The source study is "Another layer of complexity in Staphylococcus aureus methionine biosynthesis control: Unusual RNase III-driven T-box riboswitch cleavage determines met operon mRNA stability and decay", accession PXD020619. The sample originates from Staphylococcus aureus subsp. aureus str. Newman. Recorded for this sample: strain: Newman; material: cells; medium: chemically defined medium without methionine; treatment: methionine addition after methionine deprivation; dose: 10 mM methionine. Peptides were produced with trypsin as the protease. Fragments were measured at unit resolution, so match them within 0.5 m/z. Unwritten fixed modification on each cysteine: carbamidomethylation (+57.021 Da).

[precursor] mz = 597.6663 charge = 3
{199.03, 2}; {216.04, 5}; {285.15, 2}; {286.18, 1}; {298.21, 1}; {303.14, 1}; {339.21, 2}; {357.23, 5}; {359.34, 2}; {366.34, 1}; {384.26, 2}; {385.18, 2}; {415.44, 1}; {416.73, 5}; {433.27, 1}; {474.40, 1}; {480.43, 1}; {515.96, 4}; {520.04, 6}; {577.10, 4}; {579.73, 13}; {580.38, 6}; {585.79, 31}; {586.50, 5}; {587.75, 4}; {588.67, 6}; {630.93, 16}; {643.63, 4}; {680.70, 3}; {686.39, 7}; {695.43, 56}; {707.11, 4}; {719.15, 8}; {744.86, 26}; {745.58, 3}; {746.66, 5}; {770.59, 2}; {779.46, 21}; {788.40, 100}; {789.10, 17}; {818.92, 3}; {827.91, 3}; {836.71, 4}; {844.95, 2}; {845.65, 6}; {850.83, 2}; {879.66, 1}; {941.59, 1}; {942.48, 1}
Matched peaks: b2 (216.04), b7-18^2+ (357.23), b4-17 (385.18), y6^2+ (416.73), y10^2+ (630.93), y11^2+ (695.43), y12^2+ (744.86), y13-18^2+ (779.46), y13^2+ (788.40), b14^2+ (818.92), y14^2+ (845.65)
Peptide call: TNSVESLLDDK(+8)FIR(+10)K(+8)
Posterior probability: 0.99
Other candidates: none in contention
Elemental formula: C59[13C]18H129N13[15N]8O26; Error: -0.8 ppm; Share of listed intensity explained: 59%; Bond coverage: 7 of 14; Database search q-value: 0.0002; Protein's organism: Staphylococcus aureus; Residues the ladder does not order: S6-D9, D10-R14